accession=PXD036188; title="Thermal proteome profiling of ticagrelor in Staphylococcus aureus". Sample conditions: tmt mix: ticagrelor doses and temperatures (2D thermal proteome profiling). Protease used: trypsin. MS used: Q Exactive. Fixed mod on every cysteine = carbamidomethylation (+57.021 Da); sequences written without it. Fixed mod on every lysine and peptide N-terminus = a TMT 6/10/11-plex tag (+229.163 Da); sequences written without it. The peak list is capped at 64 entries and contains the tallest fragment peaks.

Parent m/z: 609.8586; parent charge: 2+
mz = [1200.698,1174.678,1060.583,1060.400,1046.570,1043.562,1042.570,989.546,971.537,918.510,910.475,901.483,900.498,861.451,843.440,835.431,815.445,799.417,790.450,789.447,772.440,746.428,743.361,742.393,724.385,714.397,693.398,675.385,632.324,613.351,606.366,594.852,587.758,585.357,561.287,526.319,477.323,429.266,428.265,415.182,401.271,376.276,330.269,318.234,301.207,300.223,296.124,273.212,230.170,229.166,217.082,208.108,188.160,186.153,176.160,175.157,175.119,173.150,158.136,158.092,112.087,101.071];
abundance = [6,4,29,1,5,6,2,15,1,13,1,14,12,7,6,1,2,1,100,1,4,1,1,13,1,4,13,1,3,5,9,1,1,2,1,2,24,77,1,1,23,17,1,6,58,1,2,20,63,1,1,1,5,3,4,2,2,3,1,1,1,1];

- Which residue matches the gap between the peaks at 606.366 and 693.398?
  Observed difference: 87.032. Matching residue: serine (S). Residue mass: 87.032.

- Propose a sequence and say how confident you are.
    AQPSETK 99%

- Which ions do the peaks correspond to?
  [(101.071, "immonium Q"), (217.082, "int. SE"), (230.170, "tag ion"), (273.212, "a1"), (301.207, "b1"), (376.276, "y1"), (401.271, "a2"), (415.182, "int. PSET"), (429.266, "b2"), (477.323, "y2"), (526.319, "b3"), (585.357, "a4"), (606.366, "y3"), (613.351, "b4"), (675.385, "y4-H2O"), (693.398, "y4"), (714.397, "a5"), (724.385, "b5-H2O"), (742.393, "b5"), (772.440, "y5-H2O"), (790.450, "y5"), (815.445, "a6"), (843.440, "b6"), (900.498, "y6-H2O"), (901.483, "y6-NH3"), (918.510, "y6")]

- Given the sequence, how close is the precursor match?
  Calculation gives m/z 609.8583, hence an error of +0.4 ppm.

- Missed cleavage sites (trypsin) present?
  It has none.